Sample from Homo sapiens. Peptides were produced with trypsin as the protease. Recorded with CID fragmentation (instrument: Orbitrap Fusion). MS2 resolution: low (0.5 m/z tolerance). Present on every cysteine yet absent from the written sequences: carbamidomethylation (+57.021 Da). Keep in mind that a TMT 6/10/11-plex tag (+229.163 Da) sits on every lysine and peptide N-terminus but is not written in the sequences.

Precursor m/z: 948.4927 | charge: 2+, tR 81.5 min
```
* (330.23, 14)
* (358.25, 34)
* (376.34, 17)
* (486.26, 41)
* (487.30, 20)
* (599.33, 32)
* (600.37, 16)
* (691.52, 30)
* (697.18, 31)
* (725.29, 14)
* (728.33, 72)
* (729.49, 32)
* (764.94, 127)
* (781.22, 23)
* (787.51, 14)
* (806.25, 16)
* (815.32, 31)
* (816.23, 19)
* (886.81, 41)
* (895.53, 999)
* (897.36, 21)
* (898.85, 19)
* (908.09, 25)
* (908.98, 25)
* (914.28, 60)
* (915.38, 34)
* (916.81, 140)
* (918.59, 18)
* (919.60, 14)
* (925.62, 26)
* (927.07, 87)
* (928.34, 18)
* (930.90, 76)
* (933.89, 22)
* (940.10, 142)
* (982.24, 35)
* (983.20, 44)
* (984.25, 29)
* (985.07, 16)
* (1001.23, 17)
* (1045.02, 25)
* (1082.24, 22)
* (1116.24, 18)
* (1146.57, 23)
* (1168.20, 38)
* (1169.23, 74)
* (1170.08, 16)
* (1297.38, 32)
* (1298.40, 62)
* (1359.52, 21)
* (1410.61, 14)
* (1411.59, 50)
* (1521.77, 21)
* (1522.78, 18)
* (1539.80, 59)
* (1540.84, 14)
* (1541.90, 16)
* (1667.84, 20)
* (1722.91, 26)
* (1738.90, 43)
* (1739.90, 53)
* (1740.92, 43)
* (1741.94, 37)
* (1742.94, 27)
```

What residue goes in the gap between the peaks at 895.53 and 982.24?
Subtraction gives 86.71, which matches the residue mass of serine (S) (87.03).

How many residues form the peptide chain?
Its length is 14 residues.

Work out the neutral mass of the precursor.
Using (m/z − 1.00728) × 2, the mass is 1894.971 Da.

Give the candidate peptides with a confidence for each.
QQLESVSNGWTVYR
ID confidence: 0.99
Other candidates: none close

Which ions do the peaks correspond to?
895.53  y7+
728.33  b4+
914.28  b6+
486.26  b2+
982.24  y8+
915.38  b6+ isotope
358.25  b1+
1297.38  y11+
599.33  b3+
729.49  b4+ isotope
815.32  b5+
781.22  y6+
897.36  b6-NH3+
1521.77  y13-NH3+
816.23  b5+ isotope
1522.78  y13-NH3+ isotope
600.37  b3+ isotope

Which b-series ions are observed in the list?
b1, b2, b3, b4, b5 and b6.

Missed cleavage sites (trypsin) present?
No, none.

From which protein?
Integrator complex subunit 7 (INTS7, Q9NVH2), residues 515 to 528.